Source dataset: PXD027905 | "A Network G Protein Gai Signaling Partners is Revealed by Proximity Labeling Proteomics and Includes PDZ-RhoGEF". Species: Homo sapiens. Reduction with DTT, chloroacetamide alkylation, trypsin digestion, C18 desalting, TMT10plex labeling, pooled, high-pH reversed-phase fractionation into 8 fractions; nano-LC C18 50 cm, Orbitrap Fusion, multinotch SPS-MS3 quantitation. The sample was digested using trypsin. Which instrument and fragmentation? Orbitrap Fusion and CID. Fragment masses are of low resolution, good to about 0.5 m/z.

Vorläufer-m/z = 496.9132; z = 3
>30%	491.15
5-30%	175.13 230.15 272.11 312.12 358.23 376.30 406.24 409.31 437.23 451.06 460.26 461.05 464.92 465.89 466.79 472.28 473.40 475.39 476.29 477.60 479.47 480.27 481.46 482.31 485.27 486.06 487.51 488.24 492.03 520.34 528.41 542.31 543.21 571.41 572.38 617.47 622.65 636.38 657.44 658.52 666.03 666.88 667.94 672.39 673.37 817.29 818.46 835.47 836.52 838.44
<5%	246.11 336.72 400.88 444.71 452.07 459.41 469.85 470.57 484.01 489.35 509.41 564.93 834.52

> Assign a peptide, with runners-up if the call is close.
[TMT6plex]-IEVTC[Carbamidomethyl]NHC[Carbamidomethyl]AR (99%)

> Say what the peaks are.
precursor-18^3: 491.15
y3: 406.24
b6-18^2: 464.92
y4: 543.21
y5: 657.44
b3: 571.41
b2: 472.28
y6: 817.29
y5 iso1: 658.52
b4: 672.39
y6^2: 409.31
b7^2: 542.31
b3 iso1: 572.38
y1: 175.13
y8^2: 509.41
y2: 246.11

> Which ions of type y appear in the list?
y1, y2, y3, y4, y5, y6 and y8.